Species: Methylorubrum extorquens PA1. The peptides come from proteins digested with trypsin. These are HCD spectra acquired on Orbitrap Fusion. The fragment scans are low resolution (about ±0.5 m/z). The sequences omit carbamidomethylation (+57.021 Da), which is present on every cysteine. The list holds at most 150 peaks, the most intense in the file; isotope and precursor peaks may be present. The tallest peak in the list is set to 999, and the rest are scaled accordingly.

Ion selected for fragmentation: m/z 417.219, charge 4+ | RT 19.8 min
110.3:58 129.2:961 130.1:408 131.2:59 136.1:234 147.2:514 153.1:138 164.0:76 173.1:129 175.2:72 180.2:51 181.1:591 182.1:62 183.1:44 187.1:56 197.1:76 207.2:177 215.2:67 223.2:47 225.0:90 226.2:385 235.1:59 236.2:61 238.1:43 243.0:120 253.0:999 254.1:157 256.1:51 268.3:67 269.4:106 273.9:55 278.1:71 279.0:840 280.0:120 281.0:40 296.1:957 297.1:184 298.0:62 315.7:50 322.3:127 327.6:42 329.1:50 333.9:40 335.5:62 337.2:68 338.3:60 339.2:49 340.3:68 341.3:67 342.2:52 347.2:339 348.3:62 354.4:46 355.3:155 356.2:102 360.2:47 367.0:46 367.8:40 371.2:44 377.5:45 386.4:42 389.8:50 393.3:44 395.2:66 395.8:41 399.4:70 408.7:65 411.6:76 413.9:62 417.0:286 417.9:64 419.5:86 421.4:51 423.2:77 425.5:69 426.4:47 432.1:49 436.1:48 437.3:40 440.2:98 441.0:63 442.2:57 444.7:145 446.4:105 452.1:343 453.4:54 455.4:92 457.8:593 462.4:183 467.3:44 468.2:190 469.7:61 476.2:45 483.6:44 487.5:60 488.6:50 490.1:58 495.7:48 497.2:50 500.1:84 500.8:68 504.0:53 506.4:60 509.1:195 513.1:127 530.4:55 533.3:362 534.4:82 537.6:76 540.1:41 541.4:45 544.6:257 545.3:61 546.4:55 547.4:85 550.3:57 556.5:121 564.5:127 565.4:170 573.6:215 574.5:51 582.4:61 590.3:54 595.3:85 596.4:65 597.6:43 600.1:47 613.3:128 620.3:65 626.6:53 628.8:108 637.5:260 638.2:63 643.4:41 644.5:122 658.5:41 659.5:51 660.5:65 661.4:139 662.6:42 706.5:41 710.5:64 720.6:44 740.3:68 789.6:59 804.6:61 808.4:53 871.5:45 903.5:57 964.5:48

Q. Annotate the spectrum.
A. 129.2 is y1-H2O+, 147.2 is y1+, 153.1 is a1+, 181.1 is b1+, 296.1 is b2+, 347.2 is y3+, 393.3 is b3+, 457.8 is y12+++, 462.4 is y4+, 509.1 is y9++, 533.3 is y5+, 534.4 is y5+ isotope, 573.6 is y10++, 637.5 is y11++, 661.4 is y6+, 903.5 is y8+

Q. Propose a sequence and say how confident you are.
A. [Carbamyl]-HDPKELNKQADSIK
Confidence: 0.85

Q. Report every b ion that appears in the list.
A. b1, b2 and b3.

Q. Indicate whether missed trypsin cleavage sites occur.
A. No cut occurred after K4 and K8, so the count is 2.